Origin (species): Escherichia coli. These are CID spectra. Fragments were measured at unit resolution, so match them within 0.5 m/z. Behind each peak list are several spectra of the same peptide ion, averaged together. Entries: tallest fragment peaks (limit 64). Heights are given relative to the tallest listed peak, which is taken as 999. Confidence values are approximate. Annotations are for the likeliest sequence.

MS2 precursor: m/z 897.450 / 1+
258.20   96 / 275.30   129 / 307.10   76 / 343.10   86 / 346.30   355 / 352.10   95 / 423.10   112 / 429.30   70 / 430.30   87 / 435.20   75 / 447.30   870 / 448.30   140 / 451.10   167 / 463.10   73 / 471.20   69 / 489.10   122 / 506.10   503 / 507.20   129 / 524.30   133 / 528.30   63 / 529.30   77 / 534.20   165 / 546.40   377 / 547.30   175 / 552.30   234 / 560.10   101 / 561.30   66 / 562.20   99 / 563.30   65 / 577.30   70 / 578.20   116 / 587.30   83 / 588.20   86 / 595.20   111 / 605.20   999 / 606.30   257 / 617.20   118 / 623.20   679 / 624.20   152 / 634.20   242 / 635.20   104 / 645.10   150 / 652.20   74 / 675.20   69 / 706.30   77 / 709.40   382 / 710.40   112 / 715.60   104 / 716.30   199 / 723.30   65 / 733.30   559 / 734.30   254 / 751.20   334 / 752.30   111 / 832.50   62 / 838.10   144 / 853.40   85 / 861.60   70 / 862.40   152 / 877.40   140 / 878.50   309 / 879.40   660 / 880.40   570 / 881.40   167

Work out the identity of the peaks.
258.20 = y2-NH3+, 275.30 = y2+, 346.30 = y3+, 352.10 = b3+, 447.30 = y4+, 448.30 = y4+ iso1, 451.10 = b4+, 524.30 = a5+, 534.20 = b5-H2O+, 546.40 = y5+, 547.30 = y5+ iso1, 552.30 = b5+, 605.20 = b6-H2O+, 606.30 = b6-H2O+ iso1, 623.20 = b6+, 624.20 = b6+ iso1, 709.40 = y6+, 710.40 = y6+ iso1, 733.30 = b7-H2O+, 734.30 = b7-H2O+ iso1, 751.20 = b7+, 752.30 = b7+ iso1, 879.40 = precursor-H2O+

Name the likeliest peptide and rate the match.
1. GMYVTAQK: very high, 99%